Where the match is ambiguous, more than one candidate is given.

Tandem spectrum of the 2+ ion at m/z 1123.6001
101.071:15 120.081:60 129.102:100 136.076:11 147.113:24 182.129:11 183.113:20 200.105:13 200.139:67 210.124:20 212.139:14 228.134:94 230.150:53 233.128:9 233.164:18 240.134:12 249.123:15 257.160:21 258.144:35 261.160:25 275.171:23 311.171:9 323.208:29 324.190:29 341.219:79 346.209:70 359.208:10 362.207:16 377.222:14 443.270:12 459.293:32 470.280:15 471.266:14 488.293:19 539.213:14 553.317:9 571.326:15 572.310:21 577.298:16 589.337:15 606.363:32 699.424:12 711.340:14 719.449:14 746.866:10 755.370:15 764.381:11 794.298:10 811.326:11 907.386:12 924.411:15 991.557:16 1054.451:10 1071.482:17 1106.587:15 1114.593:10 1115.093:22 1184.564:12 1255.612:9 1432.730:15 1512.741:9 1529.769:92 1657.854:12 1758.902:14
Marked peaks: 101.071 a1 | 120.081 imm F | 129.102 y1-H2O | 136.076 imm Y | 147.113 y1 | 200.139 a2 | 210.124 b2-H2O | 212.139 int TK-H2O | 228.134 b2 | 230.150 int TK | 233.164 int LF-CO | 249.123 int FT | 257.160 y2-H2O | 258.144 y2-NH3 | 261.160 int LF | 275.171 y2 | 323.208 b3-H2O | 324.190 b3-NH3 | 341.219 b3 | 346.209 y3 | 359.208 int FTK-H2O | 362.207 int LFT | 377.222 int FTK | 459.293 y4 | 470.280 b4-H2O | 471.266 b4-NH3 | 488.293 b4 | 539.213 int PYYD | 571.326 b5-H2O | 572.310 b5-NH3 | 589.337 b5 | 606.363 y5 | 699.424 b6-H2O | 719.449 y6 | 755.370 b13-H2O^2 | 764.381 b13^2 | 991.557 y9 | 1106.587 y10 | 1114.593 parent-H2O^2 | 1115.093 parent-NH3^2 | 1432.730 y12 | 1512.741 y13-NH3 | 1529.769 y13 | 1657.854 y14 | 1758.902 y15
Top candidate: QVLFTKPYYDNSALFIAQK
Probability correct: 0.99
Elemental formula: C107H160N24O29; Precursor mass error: +3.3 ppm; Backbone bonds with an ion: 14 of 18; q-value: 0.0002; Order not fixed by the main ion series: Q1-V2, N11-A13

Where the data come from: Cleavage enzyme: trypsin. MS instrument: Q Exactive.